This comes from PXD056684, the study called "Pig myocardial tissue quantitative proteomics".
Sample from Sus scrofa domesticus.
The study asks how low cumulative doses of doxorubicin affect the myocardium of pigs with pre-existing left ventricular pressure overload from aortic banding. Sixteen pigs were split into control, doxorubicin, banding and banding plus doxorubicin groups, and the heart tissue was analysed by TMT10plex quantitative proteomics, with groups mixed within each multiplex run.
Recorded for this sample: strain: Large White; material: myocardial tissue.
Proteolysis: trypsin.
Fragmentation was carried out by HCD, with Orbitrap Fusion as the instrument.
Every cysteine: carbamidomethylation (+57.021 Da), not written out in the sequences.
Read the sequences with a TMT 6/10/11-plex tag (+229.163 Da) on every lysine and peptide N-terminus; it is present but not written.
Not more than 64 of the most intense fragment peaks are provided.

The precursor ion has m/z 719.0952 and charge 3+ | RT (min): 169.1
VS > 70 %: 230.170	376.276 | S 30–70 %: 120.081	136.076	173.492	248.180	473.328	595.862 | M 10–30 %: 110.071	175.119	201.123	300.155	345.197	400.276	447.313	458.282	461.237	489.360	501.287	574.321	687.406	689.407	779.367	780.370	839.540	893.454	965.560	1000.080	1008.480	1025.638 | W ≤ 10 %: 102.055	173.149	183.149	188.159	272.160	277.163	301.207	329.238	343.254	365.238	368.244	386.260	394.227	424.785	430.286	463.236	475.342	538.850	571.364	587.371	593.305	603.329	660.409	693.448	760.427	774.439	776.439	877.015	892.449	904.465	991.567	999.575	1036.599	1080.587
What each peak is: y1 +K (376.276), y2 +L (489.360), y4 +GF (693.448), y7 +SAN (965.560), y8 +D (1080.587), b1 +D (345.197), b2 +L (458.282), b3 +L (571.364), b6^2 +FKD (595.862), b10^2 (760.427), a2 (430.286), immonium F (120.081), whole tag (230.170)
Suggested sequence: DLLFKDSANGFLK
How sure: 0.99
PTMs: only the fixed ones
Mass error: -0.9 ppm
Explained intensity: 34%
Cleavages seen: 9 of 12
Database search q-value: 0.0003
Observed mass: 2154.264 Da
Residues the ladder does not order: F4-K5, S7-N9